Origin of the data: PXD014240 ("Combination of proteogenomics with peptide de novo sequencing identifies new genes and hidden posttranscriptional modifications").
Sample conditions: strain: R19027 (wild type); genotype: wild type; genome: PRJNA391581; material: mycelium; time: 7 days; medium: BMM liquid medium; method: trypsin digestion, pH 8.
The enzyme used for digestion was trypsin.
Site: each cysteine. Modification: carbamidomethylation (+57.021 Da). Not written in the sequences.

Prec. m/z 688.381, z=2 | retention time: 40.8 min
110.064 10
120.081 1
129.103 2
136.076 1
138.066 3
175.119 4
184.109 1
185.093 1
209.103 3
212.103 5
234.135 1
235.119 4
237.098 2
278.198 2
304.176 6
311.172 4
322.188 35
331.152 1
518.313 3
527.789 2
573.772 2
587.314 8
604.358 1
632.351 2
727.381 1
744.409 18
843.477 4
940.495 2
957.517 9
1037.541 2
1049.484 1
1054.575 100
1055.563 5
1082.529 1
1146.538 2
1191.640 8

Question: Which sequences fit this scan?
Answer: {"IAHPNVPEVMIR": "99%"}

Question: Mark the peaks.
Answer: 175.119 y1, 518.313 y4, 744.409 y6, 843.477 y7, 1054.575 y9, 527.789 y9 2+, 1191.640 y10, 322.188 b3, 632.351 b6, 957.517 b9, 727.381 y6-NH3, 1037.541 y9-NH3, 587.314 y10-H2O 2+, 304.176 b3-H2O, 940.495 b9-NH3, 604.358 a6, 184.109 internal PN-CO, 209.103 internal AH, 212.103 internal PN, 235.119 internal HP, 311.172 internal PNV

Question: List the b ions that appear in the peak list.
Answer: b3, b6 and b9.

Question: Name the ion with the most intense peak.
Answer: m/z: 1054.575 | Ion: y9 | Description: the last 9 residues (PNVPEVMIR), charge 1+